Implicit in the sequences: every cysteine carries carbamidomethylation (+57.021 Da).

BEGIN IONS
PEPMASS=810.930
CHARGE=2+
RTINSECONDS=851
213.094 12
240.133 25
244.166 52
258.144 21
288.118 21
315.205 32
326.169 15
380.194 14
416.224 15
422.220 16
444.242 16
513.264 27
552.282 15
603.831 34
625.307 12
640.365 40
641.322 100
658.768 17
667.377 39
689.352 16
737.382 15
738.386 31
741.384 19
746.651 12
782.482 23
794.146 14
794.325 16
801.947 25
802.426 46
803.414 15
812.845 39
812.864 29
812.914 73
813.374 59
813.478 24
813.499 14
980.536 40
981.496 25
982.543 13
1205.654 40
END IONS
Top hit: SAEKPQPAATPVEAPK, probability 99%
Chemical formula: C71H117N19O24
Share of listed intensity explained: 53%
Bond coverage: 9 of 15
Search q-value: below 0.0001
Neutral mass: 1619.845 Da
Residues the ladder does not order: S1-E3, A8-T10, P11-V12, P15-K16
Interpreted peaks:
- 240.133: int PAA
- 244.166: y2
- 258.144: int EK
- 288.118: b3
- 315.205: y3
- 326.169: int PVE
- 444.242: y4
- 513.264: b5
- 640.365: y6
- 641.322: b6
- 667.377: y13(2+)
- 689.352: b14(2+)
- 738.386: b7
- 802.426: precursor-NH3(2+)
- 980.536: y10
- 981.496: b10
- 1205.654: y12

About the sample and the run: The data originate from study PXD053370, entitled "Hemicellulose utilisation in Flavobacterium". The origin of the sample is Flavobacterium sp. F52. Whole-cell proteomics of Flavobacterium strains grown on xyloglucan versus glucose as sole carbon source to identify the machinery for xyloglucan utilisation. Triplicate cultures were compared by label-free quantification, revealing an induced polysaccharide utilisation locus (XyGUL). Sample details: strain: DSM2064 (UW101); material: whole cells; medium: minimal A medium with xyloglucan. Protein cleavage by trypsin. The peptides were measured on Orbitrap Fusion.